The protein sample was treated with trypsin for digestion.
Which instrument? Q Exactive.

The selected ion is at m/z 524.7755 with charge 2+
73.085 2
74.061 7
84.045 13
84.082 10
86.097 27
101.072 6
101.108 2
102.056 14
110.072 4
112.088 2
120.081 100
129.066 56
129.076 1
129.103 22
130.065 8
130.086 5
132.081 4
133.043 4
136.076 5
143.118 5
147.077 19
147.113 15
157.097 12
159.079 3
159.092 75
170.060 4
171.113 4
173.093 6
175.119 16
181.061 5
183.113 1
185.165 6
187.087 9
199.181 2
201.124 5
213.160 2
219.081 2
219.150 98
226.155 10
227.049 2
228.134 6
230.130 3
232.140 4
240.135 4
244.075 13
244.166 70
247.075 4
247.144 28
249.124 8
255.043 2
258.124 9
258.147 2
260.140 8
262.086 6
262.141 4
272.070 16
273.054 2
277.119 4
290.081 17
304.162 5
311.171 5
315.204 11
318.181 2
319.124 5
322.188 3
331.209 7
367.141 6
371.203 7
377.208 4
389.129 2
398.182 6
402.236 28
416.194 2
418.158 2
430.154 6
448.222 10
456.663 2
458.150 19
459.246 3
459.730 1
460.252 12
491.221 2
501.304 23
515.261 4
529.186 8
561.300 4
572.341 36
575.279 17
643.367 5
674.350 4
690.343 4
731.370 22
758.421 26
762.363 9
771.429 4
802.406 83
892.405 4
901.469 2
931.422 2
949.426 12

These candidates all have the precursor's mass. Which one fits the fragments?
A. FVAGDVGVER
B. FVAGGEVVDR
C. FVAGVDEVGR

FVAGVDEVGR, labeled C.

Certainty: very strong, 99%
Fragment annotation:
imm(E-H2O): 84.05
imm(E): 102.06
imm(R-NH3): 112.09
imm(F): 120.08
y1: 175.12
a2: 219.15
internal VAG: 228.13
y2: 232.14
b2: 247.14
b3: 318.18
y3: 331.21
y4: 460.25
y5: 575.28
y6: 674.35
y7: 731.37
y8: 802.41
y9: 901.47
Another precursor seems to contribute: VGSDEIWDK, charge 2, m/z 524.75; its peaks: y1 147.11, b2 157.10, y2 262.14, y3 448.22, y4 561.30, y5 690.34, y7 892.41, y8 949.43